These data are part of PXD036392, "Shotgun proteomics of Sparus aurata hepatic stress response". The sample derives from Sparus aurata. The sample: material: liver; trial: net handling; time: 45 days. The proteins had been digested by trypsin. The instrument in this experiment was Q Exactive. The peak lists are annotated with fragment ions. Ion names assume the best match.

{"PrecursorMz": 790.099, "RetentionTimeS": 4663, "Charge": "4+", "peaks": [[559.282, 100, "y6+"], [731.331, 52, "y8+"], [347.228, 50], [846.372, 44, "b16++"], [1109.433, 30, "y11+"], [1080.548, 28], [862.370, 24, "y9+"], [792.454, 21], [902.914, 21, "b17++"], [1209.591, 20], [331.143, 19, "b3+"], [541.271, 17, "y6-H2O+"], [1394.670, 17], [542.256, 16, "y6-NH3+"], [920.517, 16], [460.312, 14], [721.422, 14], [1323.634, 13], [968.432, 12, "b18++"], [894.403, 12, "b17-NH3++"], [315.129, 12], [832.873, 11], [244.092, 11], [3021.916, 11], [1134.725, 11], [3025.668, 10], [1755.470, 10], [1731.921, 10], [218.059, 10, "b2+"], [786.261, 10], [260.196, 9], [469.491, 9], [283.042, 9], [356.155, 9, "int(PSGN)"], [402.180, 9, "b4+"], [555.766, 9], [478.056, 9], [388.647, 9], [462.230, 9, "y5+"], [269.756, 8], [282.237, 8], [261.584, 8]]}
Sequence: C[+57.0215]GLANPHTTHC[+57.0215]LGSGQIMISC[+57.0215]MGDPSGNGK (very likely)
Modified residues: carbamidomethylation on C1, carbamidomethylation on C11 and carbamidomethylation on C21
Calculated monoisotopic mass: 3156.3668 Da
Share of listed intensity explained: 51%
Cleavages seen: 11 of 29
Protein match: Methanethiol oxidase (SELENBP1, A0A671U4Y0)
Protein positions: 131-160
Organism: Sparus aurata
Observed mass: 3156.367 Da
Order not shown by the fragments: C1-G2, N5-Q16, S20-C21, G23-D24, S26-K30